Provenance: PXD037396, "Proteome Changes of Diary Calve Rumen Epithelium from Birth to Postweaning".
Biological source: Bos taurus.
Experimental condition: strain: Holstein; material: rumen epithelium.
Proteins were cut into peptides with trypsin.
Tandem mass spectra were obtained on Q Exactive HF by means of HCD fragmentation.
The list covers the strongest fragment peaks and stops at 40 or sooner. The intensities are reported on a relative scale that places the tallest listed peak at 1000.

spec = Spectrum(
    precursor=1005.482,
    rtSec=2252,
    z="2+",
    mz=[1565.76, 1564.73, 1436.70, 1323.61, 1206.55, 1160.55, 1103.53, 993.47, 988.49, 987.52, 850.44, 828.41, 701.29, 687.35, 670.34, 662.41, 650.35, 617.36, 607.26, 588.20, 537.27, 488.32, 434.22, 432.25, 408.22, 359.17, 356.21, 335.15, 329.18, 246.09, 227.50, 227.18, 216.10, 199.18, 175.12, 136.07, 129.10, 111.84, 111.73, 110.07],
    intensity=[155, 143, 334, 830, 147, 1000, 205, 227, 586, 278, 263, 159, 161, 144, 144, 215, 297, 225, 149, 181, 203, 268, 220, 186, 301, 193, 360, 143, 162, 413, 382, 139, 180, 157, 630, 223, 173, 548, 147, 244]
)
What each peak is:
  175.12 y1
  335.15 y2
  434.22 y3
  828.41 y7
  1103.53 y10
  1160.55 y11
  1323.61 y12
  1436.70 y13
  1564.73 y14
  246.09 b2
  359.17 b3
  687.35 b6
  216.10 int(SQ)
  329.18 int(LSQ)
  110.07 H immonium
  136.07 Y immonium
Sequence: MNLSQLYGSSTSGHIVC[Carbamidomethyl]R, very high
Modified residues: carbamidomethylation on C17
Elemental formula: C83H136N26O28S2
Monoisotopic mass: 2008.9459 Da
Bonds covered: 11 of 17
Observed mass: 2008.949 Da